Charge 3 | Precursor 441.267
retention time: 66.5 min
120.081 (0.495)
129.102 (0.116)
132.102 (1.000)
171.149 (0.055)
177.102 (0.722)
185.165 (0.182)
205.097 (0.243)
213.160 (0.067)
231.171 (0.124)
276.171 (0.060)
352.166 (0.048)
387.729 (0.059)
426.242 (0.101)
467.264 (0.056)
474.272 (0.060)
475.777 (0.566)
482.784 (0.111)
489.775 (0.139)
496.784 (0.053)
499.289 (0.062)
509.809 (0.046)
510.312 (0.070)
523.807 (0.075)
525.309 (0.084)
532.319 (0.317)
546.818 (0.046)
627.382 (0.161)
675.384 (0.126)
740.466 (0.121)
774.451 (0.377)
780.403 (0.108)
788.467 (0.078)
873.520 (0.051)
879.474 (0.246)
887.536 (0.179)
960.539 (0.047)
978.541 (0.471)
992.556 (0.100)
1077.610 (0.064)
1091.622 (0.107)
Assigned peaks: 132.102 -> y1, 231.171 -> y2, 205.097 -> b2, 352.166 -> b3, 780.403 -> b7, 879.474 -> b8, 978.541 -> b9, 489.775 -> b9^2+, 1091.622 -> b10, 213.160 -> y2-18, 960.539 -> b9-18, 177.102 -> a2, 276.171 -> FK internal, 120.081 -> imm(F)
Ranked matches:
#1 GFFKKGDVVIVL (confidence 99%)
Chemical formula: C65H104N14O15 | Calculated mass: 1320.7806 Da | Intensity explained: 54% | Taxon: Homo sapiens | Order not shown by the fragments: G1-F2, K4-D7

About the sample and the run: The study's record names Escherichia coli and Homo sapiens. Experimental condition: strain: A549; material: cells. Note that the peptides were measured with no protease digestion. The mass spectrometer used was Orbitrap Exploris 480, with HCD as the fragmentation method.